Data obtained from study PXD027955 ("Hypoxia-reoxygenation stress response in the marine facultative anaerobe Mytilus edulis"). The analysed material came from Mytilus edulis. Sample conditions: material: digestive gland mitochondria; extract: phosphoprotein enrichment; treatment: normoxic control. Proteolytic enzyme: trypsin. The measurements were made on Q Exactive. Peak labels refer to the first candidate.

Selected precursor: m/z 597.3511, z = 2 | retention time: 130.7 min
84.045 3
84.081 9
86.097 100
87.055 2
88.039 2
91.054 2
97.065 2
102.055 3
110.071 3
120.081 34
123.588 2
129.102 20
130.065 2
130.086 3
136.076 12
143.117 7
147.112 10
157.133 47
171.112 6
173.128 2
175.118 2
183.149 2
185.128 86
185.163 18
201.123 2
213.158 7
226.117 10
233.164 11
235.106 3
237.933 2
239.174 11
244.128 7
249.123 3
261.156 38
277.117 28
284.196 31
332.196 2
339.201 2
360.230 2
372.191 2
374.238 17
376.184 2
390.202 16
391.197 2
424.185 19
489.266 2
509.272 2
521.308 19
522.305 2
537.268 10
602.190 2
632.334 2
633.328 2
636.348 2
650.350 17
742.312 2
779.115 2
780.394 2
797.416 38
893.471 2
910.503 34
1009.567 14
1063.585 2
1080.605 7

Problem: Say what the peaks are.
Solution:
  86.097 L/I immonium
  185.128 b2
  157.133 a2
  261.156 y2
  797.416 y6
  120.081 F immonium
  910.503 y7
  284.196 b3
  277.117 internal FE
  129.102 y1-H2O
  521.308 y4
  424.185 internal FEF
  185.163 internal VL-CO
  650.350 y5
  374.238 y3
  390.202 y6-H2O^2
  1009.567 y8
  147.112 y1
  537.268 internal LFEF
  84.081 K-NH3 immonium
  244.128 y2-NH3
  213.158 internal VL
  1080.605 y9
  143.117 internal AV-CO
  171.112 internal AV
  84.045 E-H2O immonium
  249.123 internal FE-CO
  102.055 E immonium
  130.086 y1-NH3
  780.394 y6-NH3
  633.328 y5-NH3
  489.266 internal VLFE
  632.334 y5-H2O
  87.055 N immonium
  893.471 y7-NH3
  1063.585 y9-NH3
  360.230 internal VLF

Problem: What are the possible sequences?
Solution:
1) LAVLFEFLNK (prob. 99%)

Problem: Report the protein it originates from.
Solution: Choline transporter-like protein (MEDL_39731, A0A8S3TC62), residues 185 to 194.

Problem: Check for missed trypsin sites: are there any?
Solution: No.